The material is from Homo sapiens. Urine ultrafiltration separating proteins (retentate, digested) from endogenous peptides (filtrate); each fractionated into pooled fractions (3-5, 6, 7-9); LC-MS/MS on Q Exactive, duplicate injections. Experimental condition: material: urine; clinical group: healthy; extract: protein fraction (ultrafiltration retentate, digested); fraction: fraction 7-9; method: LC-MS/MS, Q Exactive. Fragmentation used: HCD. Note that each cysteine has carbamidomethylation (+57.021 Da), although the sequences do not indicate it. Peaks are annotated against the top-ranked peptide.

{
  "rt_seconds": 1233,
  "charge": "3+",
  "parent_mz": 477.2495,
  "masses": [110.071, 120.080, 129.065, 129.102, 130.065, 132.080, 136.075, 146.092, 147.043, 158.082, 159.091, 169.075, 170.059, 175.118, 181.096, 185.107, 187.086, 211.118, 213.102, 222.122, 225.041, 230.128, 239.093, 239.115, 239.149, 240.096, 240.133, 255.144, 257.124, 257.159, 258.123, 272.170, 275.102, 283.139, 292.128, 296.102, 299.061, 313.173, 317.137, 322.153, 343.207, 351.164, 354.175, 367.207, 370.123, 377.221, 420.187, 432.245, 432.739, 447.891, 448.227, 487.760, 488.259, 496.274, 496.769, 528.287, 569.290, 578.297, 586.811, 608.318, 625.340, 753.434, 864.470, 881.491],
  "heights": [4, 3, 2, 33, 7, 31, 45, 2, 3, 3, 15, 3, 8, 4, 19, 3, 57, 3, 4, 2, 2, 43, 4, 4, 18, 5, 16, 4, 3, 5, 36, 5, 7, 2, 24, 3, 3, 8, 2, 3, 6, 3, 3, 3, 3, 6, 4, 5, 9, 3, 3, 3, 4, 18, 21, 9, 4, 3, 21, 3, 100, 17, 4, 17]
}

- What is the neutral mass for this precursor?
  Mass (neutral) 1428.727 Da, computed as (m/z − 1.00728) × 3.

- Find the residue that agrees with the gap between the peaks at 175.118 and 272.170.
  gap=97.052; residue=proline (P); residue mass=97.053

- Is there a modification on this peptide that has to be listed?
  Modifications to report: none.

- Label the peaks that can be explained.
  175.118: y1, 272.170: y2, 343.207: y3, 528.287: y5, 625.340: y6, 313.173: y6 2+, 753.434: y7, 377.221: y7 2+, 881.491: y8, 586.811: y10 2+, 258.123: b2, 255.144: y2-NH3, 608.318: y6-NH3, 864.470: y8-NH3, 432.739: y8-NH3 2+, 496.769: y9-NH3 2+, 578.297: y10-NH3 2+, 230.128: a2, 257.124: internal QQ, 257.159: internal QK, 283.139: internal PGQ, 292.128: internal YQ, 354.175: internal PGQA, 420.187: internal YQQ, 136.075: immonium Y, 159.091: immonium W

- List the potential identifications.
    AWYQQKPGQAPR	0.98

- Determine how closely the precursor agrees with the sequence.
  The calculated value is m/z 477.2494, and the resulting error is +0.3 ppm.

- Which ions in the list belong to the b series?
  b2.

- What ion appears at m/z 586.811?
  The signal at m/z 586.811 corresponds to y10 2+, namely the last 10 residues (YQQKPGQAPR), charge 2+.

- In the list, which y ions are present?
  y1, y2, y3, y5, y6, y7, y8 and y10.